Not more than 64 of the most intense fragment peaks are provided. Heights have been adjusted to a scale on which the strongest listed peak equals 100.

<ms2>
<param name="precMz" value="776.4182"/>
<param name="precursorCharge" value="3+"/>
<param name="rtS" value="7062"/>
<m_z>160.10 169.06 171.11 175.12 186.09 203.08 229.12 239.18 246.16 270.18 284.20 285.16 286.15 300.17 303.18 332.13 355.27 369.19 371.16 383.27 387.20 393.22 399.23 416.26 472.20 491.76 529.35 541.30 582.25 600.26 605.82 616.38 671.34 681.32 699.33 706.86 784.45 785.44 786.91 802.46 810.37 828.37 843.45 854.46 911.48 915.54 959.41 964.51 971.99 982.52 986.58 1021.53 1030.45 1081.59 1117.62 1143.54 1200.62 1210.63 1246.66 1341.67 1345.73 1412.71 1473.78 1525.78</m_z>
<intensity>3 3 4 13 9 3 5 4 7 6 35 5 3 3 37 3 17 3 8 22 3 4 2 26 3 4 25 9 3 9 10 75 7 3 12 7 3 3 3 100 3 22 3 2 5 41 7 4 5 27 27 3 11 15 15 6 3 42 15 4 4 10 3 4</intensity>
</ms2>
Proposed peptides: {"IGIVPASDTGAVEMALWSLLGAR": "firm"}
Mods: none; Formula: C104H171N27O31S; Calculated mass: 2326.2355 Da; Mass error: -1.2 ppm; Matched intensity: 80%; Backbone bonds with an ion: 17 of 22; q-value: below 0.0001; From protein: phosphoserine transaminase (Pden_0813, A1B081); Position in protein: 68-90; Organism: Paracoccus denitrificans; Precursor neutral mass: 2326.233 Da; Order not shown by the fragments: I1-G2, P5-T9
Explained peaks: 175.12 (y1), 246.16 (y2), 303.18 (y3), 416.26 (y4), 529.35 (y5), 616.38 (y6), 802.46 (y7), 915.54 (y8), 986.58 (y9), 1117.62 (y10), 1246.66 (y11), 1345.73 (y12), 1473.78 (y14), 171.11 (b2), 284.20 (b3), 383.27 (b4), 854.46 (b9), 911.48 (b10), 982.52 (b11), 1081.59 (b12), 1210.63 (b13), 1341.67 (b14), 1412.71 (b15), 1525.78 (b16), 286.15 (y3-NH3), 399.23 (y4-NH3), 784.45 (y7-H2O), 785.44 (y7-NH3), 393.22 (y7-NH3²⁺), 964.51 (b11-H2O), 355.27 (a4), 203.08 (int MA), 229.12 (int VE), 270.18 (int GIV), 300.17 (int LW), 332.13 (int EMA), 369.19 (int LWS-H2O), 371.16 (int PASD), 387.20 (int LWS)

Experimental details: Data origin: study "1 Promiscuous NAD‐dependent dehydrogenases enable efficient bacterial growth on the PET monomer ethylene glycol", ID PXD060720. The biological material was derived from Paracoccus denitrificans SD1. Recorded for this sample: material: cells. The digest was prepared with trypsin. Mass spectrometer Orbitrap Exploris 480, fragmentation HCD.